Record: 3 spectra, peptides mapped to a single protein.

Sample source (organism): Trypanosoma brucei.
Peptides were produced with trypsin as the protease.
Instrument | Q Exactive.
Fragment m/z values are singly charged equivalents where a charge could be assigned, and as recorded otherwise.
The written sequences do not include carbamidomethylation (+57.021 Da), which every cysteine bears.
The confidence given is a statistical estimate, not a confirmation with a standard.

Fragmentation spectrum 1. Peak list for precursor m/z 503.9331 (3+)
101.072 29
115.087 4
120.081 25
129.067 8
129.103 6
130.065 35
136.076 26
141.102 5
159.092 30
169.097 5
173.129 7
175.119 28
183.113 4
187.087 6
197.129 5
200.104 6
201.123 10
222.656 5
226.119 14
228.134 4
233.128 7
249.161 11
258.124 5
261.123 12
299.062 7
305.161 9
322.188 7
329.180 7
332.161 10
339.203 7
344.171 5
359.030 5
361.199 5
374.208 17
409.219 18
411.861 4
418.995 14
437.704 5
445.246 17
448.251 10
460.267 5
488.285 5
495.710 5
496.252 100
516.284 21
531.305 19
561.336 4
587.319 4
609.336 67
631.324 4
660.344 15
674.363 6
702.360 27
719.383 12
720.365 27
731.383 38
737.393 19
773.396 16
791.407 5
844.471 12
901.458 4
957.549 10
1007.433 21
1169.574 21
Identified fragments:
101.07,Imm-Q
120.08,Imm-F
136.08,Imm-Y
141.10,a2
159.09,Imm-W
169.10,b2
173.13,int. LS-CO
175.12,y1
183.11,int. LS-H2O
200.10,int. AQ
201.12,int. LS
233.13,int. PY-CO
258.12,int. AW
261.12,int. PY
305.16,y2-NH3
322.19,y2
329.18,int. QLS
332.16,b3
374.21,int. PYL
409.22,y3
445.25,b4
488.29,a5
496.25,y4
516.28,b5
609.34,y5
631.32,int. PYLAW
674.36,a6
702.36,b6
719.38,y6-H2O
720.37,y6-NH3
737.39,y6
773.40,b7
791.41,y7-NH3
901.46,b8
Candidate: APYLAWAQLSSFR (99%)

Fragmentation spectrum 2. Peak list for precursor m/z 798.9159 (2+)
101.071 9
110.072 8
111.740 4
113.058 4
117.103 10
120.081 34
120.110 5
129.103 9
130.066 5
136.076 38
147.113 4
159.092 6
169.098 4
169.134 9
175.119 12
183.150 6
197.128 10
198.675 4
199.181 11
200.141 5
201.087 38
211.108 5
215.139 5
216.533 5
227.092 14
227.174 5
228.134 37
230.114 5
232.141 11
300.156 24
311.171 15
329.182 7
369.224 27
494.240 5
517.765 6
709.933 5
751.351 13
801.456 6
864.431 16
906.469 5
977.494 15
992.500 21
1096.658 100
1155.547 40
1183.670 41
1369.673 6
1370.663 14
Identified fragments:
101.07,Imm-Q
136.08,Imm-Y
159.09,Imm-W
175.12,y1
200.14,a2
211.11,b2-NH3
228.13,b2
311.17,b3-H2O
329.18,b3
494.24,y4
751.35,y6
864.43,y7
992.50,y8
1155.55,y9
1369.67,y11
Candidate: VQTIYQLAWTMSR (99%)

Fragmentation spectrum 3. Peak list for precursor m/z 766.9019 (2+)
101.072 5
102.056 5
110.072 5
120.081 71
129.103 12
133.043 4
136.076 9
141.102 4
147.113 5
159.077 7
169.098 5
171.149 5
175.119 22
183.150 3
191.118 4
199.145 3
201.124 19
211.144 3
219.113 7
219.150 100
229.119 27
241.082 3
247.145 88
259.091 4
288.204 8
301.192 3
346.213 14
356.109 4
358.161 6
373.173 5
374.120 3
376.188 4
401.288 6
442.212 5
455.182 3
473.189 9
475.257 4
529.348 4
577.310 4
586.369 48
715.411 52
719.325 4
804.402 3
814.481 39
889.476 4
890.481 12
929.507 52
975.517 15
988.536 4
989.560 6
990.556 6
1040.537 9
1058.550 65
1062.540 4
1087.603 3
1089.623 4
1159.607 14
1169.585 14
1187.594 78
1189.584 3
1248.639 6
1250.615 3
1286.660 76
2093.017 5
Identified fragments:
101.07,Imm-Q
102.06,Imm-E
120.08,Imm-F
171.15,int. VV-CO
175.12,y1
199.15,int. VV
201.12,int. VE-CO
219.15,a2
229.12,int. VE
241.08,int. EE-H2O
247.15,b2
259.09,int. EE
288.20,y2
346.21,b3
356.11,int. EED-H2O
358.16,int. VEE
374.12,int. EED
401.29,y3
473.19,int. VEED
475.26,b4
529.35,y4
586.37,y5
715.41,y6
719.33,b6
814.48,y7
929.51,y8
1040.54,y9-H2O
1058.55,y9
1169.59,y10-H2O
1187.59,y10
1286.66,y11
Candidate: FVVEEDVEGQIIR (99%)

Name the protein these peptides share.
Post-transcriptional regulator MKT1 (MKT1, Q587E3).

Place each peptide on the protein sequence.
FVVEEDVEGQIIR (150-162), APYLAWAQLSSFR (174-186), VQTIYQLAWTMSR (403-415).

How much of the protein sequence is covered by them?
39 of 735 residues (5%).